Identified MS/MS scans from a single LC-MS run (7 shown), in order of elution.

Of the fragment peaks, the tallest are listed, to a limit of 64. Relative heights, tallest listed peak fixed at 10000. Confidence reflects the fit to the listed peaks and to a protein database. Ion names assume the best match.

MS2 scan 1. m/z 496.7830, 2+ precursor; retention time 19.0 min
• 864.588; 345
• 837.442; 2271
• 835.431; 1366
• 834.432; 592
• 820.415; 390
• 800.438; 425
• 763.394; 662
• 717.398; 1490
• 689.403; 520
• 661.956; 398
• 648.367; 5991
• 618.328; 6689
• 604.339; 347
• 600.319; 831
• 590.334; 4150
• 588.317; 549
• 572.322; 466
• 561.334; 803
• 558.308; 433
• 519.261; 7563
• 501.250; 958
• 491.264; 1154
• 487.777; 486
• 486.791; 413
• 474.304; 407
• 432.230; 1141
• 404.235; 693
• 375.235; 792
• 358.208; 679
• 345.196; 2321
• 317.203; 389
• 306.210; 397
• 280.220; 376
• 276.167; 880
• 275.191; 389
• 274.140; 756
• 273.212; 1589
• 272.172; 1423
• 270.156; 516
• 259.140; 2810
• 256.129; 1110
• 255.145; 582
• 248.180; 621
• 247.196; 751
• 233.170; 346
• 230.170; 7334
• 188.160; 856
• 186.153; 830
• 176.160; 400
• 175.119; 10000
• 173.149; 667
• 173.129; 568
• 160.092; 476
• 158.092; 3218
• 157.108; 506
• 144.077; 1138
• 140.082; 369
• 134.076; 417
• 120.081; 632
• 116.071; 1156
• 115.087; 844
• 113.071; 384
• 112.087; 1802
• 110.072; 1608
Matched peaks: imm R-NH3 (112.087); y1-H2O (157.108); y1-NH3 (158.092); y1 (175.119); intact tag (230.170); internal SSV-H2O (256.129); y2-NH3 (259.140); internal SSV (274.140); y2 (276.167); a1 (317.203); b1 (345.196); y3-NH3 (358.208); y3 (375.235); a2 (404.235); b2 (432.230); y4 (474.304); parent-H2O++ (487.777); a3 (491.264); b3-H2O (501.250); b3 (519.261); y5 (561.334); a4 (590.334); b4-H2O (600.319); b4 (618.328); y6 (648.367); a5 (689.403); b5 (717.398); b6-H2O (800.438)
Suggested sequence: (tmt)-DSSVVTR
ID confidence: confident, 99%
Molecular formula: C38[13C]4H74N11[15N]O15

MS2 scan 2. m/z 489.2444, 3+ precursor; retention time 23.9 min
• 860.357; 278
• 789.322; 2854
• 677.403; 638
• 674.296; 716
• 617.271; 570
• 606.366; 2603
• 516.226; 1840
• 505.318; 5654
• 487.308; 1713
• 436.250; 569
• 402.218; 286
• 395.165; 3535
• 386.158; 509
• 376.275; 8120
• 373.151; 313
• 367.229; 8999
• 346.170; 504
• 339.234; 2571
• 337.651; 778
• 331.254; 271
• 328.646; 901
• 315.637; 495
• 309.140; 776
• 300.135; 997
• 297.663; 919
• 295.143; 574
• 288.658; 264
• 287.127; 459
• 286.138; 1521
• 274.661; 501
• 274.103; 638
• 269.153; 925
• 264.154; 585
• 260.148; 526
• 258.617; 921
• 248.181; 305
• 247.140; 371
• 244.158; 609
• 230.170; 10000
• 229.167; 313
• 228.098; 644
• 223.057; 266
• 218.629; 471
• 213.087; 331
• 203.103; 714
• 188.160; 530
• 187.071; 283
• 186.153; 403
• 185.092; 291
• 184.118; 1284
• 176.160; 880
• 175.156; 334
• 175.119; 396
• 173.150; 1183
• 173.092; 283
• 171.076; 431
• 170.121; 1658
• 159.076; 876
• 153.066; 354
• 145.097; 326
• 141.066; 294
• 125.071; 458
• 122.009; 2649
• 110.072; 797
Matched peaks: imm H (110.072); internal TG-H2O (141.066); internal AT-CO (145.097); internal TG (159.076); internal AT (173.092); b1++ (184.118); internal DA (187.071); intact tag (230.170); y2-H2O++ (244.158); b2++ (258.617); internal TGD (274.103); b3-H2O++ (300.135); b3++ (309.140); b4-H2O++ (328.646); b4++ (337.651); a1 (339.234); b1 (367.229); y1 (376.275); b5-H2O++ (386.158); b5++ (395.165); y2-H2O (487.308); y2 (505.318); b2 (516.226); y3 (606.366); b3 (617.271); b4 (674.296); y4 (677.403); b5 (789.322); b6 (860.357)
Suggested sequence: [+229.1629]-HC[+45.9877]TGDATEK[+229.1629]
ID confidence: fairly confident, 90%

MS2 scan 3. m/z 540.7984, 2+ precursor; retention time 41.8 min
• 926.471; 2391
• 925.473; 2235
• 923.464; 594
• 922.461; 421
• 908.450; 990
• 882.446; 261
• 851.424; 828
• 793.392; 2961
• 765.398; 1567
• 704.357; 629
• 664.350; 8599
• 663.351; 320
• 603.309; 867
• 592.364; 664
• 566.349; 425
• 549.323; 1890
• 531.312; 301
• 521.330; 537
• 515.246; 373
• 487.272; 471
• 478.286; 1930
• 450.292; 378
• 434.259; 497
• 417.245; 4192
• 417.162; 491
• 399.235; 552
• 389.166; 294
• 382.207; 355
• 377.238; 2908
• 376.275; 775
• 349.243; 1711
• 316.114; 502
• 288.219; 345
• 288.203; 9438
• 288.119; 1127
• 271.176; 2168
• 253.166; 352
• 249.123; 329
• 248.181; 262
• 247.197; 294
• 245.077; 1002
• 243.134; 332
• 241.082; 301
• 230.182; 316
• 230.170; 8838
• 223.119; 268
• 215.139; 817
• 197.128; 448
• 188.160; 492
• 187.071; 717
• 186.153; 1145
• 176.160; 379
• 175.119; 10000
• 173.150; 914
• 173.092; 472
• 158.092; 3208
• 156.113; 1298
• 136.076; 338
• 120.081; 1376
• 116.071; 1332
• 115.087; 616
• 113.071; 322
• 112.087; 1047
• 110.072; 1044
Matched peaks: imm R-NH3 (112.087); imm F (120.081); y1-NH3 (158.092); internal TA (173.092); y1 (175.119); internal AD (187.071); internal EL-CO (215.139); intact tag (230.170); internal EL (243.134); internal DE (245.077); y2-NH3 (271.176); internal TAD (288.119); y2 (288.203); internal ADE (316.114); a1 (349.243); b1 (377.238); y3-H2O (399.235); internal TADE (417.162); y3 (417.245); a2 (450.292); b2 (478.286); y4-NH3 (515.246); a3 (521.330); b3-H2O (531.312); b3 (549.323); y5 (603.309); b4 (664.350); y6 (704.357); a5 (765.398); b5 (793.392)
Suggested sequence: (tmt)-FTADELR
ID confidence: confident, 99%
Molecular formula: C45[13C]4H78N11[15N]O15

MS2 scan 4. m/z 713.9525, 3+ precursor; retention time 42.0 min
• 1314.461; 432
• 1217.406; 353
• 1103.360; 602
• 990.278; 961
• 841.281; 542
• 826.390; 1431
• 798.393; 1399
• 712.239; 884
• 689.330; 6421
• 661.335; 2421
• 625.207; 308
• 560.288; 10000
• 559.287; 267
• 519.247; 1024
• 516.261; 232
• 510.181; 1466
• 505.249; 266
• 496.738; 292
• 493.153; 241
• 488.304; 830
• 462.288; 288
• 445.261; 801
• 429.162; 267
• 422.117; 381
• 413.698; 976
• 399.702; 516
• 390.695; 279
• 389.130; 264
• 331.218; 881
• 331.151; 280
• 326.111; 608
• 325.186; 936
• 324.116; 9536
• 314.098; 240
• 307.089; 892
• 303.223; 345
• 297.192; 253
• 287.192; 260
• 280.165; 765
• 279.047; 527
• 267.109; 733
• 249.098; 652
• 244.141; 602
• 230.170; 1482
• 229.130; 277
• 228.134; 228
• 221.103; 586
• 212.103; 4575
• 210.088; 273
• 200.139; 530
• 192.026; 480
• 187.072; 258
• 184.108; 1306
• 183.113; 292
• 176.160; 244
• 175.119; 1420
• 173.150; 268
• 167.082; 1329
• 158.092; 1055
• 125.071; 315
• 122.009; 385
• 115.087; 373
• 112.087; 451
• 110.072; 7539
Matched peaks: imm H (110.072); imm R-NH3 (112.087); y1-NH3 (158.092); y1 (175.119); internal PN-CO (184.108); internal DA (187.072); internal NL-CO (200.139); internal PN (212.103); internal NL (228.134); intact tag (230.170); internal EH-H2O (249.098); internal EH (267.109); internal C[+45.9877]E (279.047); a1 (303.223); y2-NH3 (307.089); y2 (324.116); internal PNL (325.186); b1 (331.218); internal SDAD (389.130); b5++ (413.698); y3-NH3 (422.117); b2 (445.261); y4-NH3 (493.153); y4 (510.181); b7++ (519.247); b3 (560.288); y5 (625.207); a4 (661.335); b4 (689.330); y6 (712.239); a5 (798.393); b5 (826.390); y7 (841.281); y8 (990.278); y9 (1103.360); y10 (1217.406); y11 (1314.461)
Suggested sequence: [+229.1629]-TNDEHPNLC[+45.9877]ESDADC[+45.9877]R
ID confidence: fairly confident, 90%

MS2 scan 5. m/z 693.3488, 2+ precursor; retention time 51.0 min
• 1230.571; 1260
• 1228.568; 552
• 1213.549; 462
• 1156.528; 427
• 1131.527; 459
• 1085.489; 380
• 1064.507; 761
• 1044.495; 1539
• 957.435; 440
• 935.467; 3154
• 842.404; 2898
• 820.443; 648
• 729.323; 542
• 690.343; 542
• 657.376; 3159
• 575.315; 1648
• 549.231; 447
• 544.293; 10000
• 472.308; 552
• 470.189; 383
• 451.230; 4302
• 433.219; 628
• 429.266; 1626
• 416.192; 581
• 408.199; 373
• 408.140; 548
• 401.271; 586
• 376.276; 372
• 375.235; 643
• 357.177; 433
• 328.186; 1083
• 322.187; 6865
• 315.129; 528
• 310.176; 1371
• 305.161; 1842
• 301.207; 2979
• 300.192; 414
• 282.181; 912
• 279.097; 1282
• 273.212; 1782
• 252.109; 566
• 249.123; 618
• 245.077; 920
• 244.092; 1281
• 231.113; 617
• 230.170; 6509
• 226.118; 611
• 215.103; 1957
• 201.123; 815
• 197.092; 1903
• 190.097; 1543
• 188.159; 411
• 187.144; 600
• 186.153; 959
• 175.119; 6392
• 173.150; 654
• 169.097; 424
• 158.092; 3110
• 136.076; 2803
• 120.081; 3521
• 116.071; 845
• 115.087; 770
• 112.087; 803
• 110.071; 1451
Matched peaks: imm R-NH3 (112.087); imm F (120.081); imm Y (136.076); y1-NH3 (158.092); y1 (175.119); intact tag (230.170); internal QD (244.092); internal DE (245.077); a1 (273.212); internal YD (279.097); b1 (301.207); y2-NH3 (305.161); y2 (322.187); internal QDI (357.177); a2 (401.271); internal YDE (408.140); b2 (429.266); y3-H2O (433.219); y3 (451.230); b3 (544.293); y4-NH3 (549.231); b4 (657.376); y5 (729.323); b5 (820.443); y6 (842.404); b6 (935.467); y7 (957.435); b7 (1064.507); y8 (1085.489)
Suggested sequence: (tmt)-AQDIYDEFR
ID confidence: confident, 99%
Molecular formula: C59[13C]4H93N14[15N]O20

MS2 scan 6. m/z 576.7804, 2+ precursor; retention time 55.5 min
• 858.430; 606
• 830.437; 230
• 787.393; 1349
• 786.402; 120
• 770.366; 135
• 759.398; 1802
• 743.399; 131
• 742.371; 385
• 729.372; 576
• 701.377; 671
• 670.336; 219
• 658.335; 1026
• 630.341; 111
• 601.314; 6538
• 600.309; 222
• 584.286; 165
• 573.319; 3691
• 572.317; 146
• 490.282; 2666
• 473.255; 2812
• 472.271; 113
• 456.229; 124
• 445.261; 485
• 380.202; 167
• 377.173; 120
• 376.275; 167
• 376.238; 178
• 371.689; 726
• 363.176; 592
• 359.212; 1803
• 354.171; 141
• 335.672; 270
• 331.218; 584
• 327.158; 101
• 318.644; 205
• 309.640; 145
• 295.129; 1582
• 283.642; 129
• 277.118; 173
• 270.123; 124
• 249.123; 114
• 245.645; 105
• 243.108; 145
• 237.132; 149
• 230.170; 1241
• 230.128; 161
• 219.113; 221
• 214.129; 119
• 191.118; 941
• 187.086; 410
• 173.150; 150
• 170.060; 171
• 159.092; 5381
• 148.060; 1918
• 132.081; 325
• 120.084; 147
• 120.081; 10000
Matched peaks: imm F (120.081); y1 (148.060); imm W (159.092); internal AF-CO (191.118); internal AF (219.113); intact tag (230.170); internal NQ (243.108); y2-H2O (277.118); y2 (295.129); a1 (331.218); b1 (359.212); a2 (445.261); b2-NH3 (456.229); b2 (473.255); a3 (573.319); b3-NH3 (584.286); b3 (601.314); a4 (759.398); b4-NH3 (770.366); b4 (787.393); a5 (830.437); b5 (858.430)
Suggested sequence: (tmt)-ENQWAFE
ID confidence: fairly confident, 95%
Molecular formula: C50[13C]4H74N11[15N]O16

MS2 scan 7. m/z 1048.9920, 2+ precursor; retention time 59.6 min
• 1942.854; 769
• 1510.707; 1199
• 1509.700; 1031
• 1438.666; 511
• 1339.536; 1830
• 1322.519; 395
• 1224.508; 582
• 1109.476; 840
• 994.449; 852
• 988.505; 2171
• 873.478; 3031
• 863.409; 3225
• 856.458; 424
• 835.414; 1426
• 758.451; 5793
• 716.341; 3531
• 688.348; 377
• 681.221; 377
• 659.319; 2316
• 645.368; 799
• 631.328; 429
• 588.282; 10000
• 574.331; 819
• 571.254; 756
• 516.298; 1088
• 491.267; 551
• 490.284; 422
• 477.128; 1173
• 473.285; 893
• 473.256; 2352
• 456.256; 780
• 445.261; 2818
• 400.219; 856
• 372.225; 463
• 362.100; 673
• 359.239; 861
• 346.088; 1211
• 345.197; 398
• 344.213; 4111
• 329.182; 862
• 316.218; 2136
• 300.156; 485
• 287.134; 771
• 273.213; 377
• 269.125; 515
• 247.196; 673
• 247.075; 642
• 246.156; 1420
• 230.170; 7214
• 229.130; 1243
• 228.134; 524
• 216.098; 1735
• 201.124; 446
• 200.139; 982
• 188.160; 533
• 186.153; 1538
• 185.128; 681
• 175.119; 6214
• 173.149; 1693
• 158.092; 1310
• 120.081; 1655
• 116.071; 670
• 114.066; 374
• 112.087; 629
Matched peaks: imm R-NH3 (112.087); imm F (120.081); y1-NH3 (158.092); y1 (175.119); internal IA (185.128); internal NI-CO (200.139); internal TN (216.098); internal NI (228.134); y2-NH3 (229.130); intact tag (230.170); y2 (246.156); internal MD (247.075); internal ATN-H2O (269.125); internal ATN (287.134); internal DIA (300.156); a1 (316.218); internal TNI (329.182); b1 (344.213); internal DDD (346.088); y3 (359.239); internal MDD (362.100); internal IATN (400.219); a2 (445.261); y4-NH3 (456.256); b2 (473.256); y4 (473.285); internal MDDD (477.128); b3-NH3 (571.254); y5 (574.331); b3 (588.282); a4 (631.328); y6 (645.368); b4 (659.319); a5 (688.348); b5 (716.341); y7 (758.451); a6 (835.414); y8-NH3 (856.458); b6 (863.409); y8 (873.478); y9 (988.505); b7 (994.449); b8 (1109.476); b9 (1224.508); b10 (1339.536); y13 (1438.666); y14 (1509.700); y14 13C (1510.707)
Suggested sequence: (tmt)-NEDAGFMDDDIATNIAR
ID confidence: confident, 99%
Molecular formula: C84[13C]4H138N23[15N]O33S

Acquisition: This one is from Lathyrus oleraceus subsp. oleraceus. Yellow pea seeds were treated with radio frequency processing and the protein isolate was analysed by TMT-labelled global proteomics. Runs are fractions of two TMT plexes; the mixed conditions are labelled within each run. The sample: material: seed protein isolate. Proteolysis: trypsin. MS2 spectra: HCD, acquired on Q Exactive.